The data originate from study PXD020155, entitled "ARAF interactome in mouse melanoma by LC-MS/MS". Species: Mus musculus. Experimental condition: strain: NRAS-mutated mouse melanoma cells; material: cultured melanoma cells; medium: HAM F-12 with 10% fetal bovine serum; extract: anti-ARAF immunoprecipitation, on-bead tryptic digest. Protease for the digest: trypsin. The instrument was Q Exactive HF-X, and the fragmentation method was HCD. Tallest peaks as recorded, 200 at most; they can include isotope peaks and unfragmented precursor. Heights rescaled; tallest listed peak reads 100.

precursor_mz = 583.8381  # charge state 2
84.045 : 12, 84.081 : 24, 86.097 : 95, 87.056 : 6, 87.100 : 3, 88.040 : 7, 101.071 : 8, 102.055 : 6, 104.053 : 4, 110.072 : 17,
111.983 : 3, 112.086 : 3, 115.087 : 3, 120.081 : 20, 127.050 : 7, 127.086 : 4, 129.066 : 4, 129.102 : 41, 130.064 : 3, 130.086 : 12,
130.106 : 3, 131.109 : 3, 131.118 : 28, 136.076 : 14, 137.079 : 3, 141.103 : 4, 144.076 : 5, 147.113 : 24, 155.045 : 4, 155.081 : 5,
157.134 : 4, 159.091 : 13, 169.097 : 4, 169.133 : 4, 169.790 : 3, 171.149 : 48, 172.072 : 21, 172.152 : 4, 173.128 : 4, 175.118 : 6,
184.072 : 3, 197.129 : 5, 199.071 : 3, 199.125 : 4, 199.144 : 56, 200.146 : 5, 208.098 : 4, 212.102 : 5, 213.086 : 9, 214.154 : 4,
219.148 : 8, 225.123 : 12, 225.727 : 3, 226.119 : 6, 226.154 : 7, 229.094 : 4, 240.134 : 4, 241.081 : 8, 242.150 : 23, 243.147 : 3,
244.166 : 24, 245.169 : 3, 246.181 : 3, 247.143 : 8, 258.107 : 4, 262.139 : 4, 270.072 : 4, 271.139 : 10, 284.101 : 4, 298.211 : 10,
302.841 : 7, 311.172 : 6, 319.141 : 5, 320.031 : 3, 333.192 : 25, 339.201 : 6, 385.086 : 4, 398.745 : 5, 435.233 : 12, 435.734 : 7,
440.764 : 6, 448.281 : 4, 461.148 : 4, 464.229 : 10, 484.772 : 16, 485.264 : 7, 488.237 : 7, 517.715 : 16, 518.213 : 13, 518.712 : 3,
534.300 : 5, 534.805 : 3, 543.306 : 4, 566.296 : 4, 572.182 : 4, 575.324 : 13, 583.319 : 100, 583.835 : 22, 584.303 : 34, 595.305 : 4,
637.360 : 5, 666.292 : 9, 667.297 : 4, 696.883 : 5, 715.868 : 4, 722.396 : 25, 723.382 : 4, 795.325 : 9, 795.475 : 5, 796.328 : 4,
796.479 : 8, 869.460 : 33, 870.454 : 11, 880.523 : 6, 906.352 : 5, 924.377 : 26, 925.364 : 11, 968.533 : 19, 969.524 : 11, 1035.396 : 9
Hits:
1. VVVFFTRNGK [very high]
PTMs: none
Error: +0.7 ppm
Matched intensity: 31%
Cleavages seen: 6 of 9
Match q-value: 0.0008
Source protein: SPRY domain containing 3 (Spryd3, E9Q9B3)
Location: 397-406
Neutral mass: 1165.662 Da
Order taken from the database: T6-G9
Fragment ions: y1+ +K = 147.113; y5+ = 575.324; y6+ +F = 722.396; y7+ +F = 869.460; y7++ = 435.233; y8+ +V = 968.533; y8++ = 484.772; y9++ +V = 534.300; b2+ +VV = 199.144; b3+ +V = 298.211; y1-H2O+ = 129.102; y1-NH3+ = 130.086; a2+ = 171.149; parent++ = 583.835; immonium K-NH3 = 84.081; immonium N = 87.056; immonium R-NH3 = 112.086; immonium F = 120.081; y1-H2O+ 13C = 130.106; a2+ 13C = 172.152; b2+ 13C = 200.146; y7++ 13C = 435.734; y9++ 13C = 534.805